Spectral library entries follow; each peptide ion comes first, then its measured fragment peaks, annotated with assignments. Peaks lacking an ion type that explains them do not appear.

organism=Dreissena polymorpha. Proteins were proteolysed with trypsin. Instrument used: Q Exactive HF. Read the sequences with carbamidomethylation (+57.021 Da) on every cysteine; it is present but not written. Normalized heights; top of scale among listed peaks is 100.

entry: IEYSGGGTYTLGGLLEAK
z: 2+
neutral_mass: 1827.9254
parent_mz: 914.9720
ions:
  129.102: 18  # y1-H2O
  130.086: 7  # y1-NH3
  136.076: 60  # immonium Y
  143.117: 2  # internal LG-CO
  147.113: 12  # y1
  171.113: 4  # internal LG
  200.140: 5  # y2-H2O
  201.123: 9  # y2-NH3
  215.139: 62  # a2
  218.150: 23  # y2
  223.107: 10  # internal YS-CO
  228.134: 5  # internal LGG
  233.093: 2  # internal YS-H2O
  243.134: 100  # b2
  247.108: 4  # internal TY-H2O
  251.102: 11  # internal YS
  265.118: 9  # internal TY
  275.103: 4  # internal EY-H2O
  293.113: 4  # internal EY
  329.181: 13  # y3-H2O
  341.218: 5  # internal LGGL
  347.192: 12  # y3
  406.198: 9  # b3
  442.264: 4  # y4-H2O
  460.275: 19  # y4
  573.361: 4  # y5
  630.382: 17  # y6
  687.405: 56  # y7
  800.489: 26  # y8
  901.536: 37  # y9
  1064.599: 29  # y10
  1165.648: 12  # y11
  1222.668: 15  # y12
  1261.682: 2  # y13-H2O
  1279.688: 18  # y13
  1318.700: 6  # y14-H2O
  1336.710: 30  # y14
  1423.743: 30  # y15
  1586.797: 13  # y16
Confidence in the match: 0.99

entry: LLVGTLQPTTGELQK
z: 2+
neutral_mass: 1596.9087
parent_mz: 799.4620
ions:
  129.102: 50  # y1-H2O
  130.086: 5  # y1-NH3
  147.113: 13  # y1
  159.076: 4  # internal GT
  187.144: 6  # internal TL-CO
  197.127: 3  # internal TL-H2O
  199.181: 42  # a2
  215.140: 5  # internal TL
  227.176: 50  # b2
  242.150: 10  # internal LQ
  258.145: 18  # y2-NH3
  371.231: 4  # y3-NH3
  388.254: 14  # y3
  466.300: 11  # b5-H2O
  484.315: 4  # b5
  486.222: 13  # internal PTTGE
  574.312: 5  # y5
  579.384: 4  # b6-H2O
  599.308: 5  # internal PTTGEL
  675.373: 4  # y6
  776.410: 4  # y7
  790.445: 5  # precursor-H2O(2+)
  855.458: 10  # y8-H2O
  873.467: 100  # y8
  983.515: 6  # y9-H2O
  984.512: 26  # y9-NH3
  1114.603: 11  # y10
  1272.679: 16  # y12
  1371.767: 4  # y13
Confidence in the match: 0.99